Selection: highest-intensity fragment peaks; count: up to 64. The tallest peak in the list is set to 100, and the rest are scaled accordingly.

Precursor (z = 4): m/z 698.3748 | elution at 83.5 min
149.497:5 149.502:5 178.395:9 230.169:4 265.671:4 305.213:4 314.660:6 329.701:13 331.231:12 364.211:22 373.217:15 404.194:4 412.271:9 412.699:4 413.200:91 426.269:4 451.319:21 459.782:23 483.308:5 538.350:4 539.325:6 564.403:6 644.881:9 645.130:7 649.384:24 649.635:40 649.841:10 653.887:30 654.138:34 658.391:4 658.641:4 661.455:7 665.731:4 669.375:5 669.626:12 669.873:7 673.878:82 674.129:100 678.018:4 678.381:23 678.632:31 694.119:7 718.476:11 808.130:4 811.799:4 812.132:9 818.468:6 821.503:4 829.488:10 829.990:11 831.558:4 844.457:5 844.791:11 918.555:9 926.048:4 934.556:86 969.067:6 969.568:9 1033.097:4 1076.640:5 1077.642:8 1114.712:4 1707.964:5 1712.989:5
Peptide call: (+304.21)-RS(+79.97)QS(+79.97)PINC(+57.02)IRPSVLGPLK(+304.21) - 0.99
Chemical formula: C103[13C]14H204N30[15N]4O37P2S; Monoisotopic mass: 2789.4674 Da; Share of listed intensity explained: 53%; Backbone bonds with an ion: 9 of 17; Protein: PPP2R1A-PPP2R2A-interacting phosphatase regulator 1 (PABIR1, Q96E09); Organism: Homo sapiens; Observed mass: 2789.470 Da
Peak annotations: 265.671 = b2-H3PO4 2+; 305.213 = intact tag; 314.660 = b2 2+; 329.701 = b3-H3PO4 2+; 331.231 = y3 2+; 413.200 = b4-H3PO4 2+; 451.319 = y1; 564.403 = y2; 658.391 = b3-H3PO4; 661.455 = y3; 673.878 = prec-H3PO4 4+; 674.129 = prec-H3PO4 4+ isotope; 694.119 = prec-NH3 4+; 718.476 = y4; 829.488 = y12 2+; 829.990 = y12 2+ isotope; 831.558 = y5; 926.048 = y14-NH3 2+; 934.556 = y14 2+; 969.067 = y15-H3PO4 2+; 969.568 = y15-H3PO4 2+ isotope; 1033.097 = y16-H3PO4 2+; 1114.712 = y8

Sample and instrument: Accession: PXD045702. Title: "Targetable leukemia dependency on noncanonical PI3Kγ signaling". Species sampled: Homo sapiens. The sample: extract: phosphopeptide enrichment (Fe-NTA). Cleavage enzyme: trypsin. Mass spectrometer Orbitrap Fusion Lumos, fragmentation HCD.